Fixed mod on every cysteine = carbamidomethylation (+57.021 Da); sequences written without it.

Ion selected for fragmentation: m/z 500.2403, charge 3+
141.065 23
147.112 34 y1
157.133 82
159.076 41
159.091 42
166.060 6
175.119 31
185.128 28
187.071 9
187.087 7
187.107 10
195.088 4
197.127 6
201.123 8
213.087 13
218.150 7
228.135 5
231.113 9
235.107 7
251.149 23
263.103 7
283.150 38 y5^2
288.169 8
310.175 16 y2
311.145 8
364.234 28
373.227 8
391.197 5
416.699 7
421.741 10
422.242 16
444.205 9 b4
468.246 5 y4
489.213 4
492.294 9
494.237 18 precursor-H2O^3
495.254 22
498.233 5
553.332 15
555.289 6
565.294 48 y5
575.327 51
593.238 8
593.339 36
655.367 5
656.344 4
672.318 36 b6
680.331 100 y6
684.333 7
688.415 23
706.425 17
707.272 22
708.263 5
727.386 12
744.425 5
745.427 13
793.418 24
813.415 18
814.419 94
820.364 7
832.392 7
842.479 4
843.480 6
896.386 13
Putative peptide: KGEELDFDPSAYK (0.99)
Modified residues: none; Elemental formula: C67H99N15O24; Explained intensity: 25%; Species: Caenorhabditis elegans; Measured neutral mass: 1497.699 Da; Order not fixed by the main ion series: K1-E4, L5-D6, S10-A11

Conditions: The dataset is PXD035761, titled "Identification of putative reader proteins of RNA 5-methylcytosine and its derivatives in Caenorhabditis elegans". Taxonomy: Caenorhabditis elegans. Recorded for this sample: material: whole worm lysate, RNA bait pulldown; time: gravid adult; medium: NGM plates with E. coli HB101. Digestion of the proteins employed trypsin. MS instrument: Q Exactive. Where isotope peaks gave a fragment's charge, it was converted to its singly charged m/z.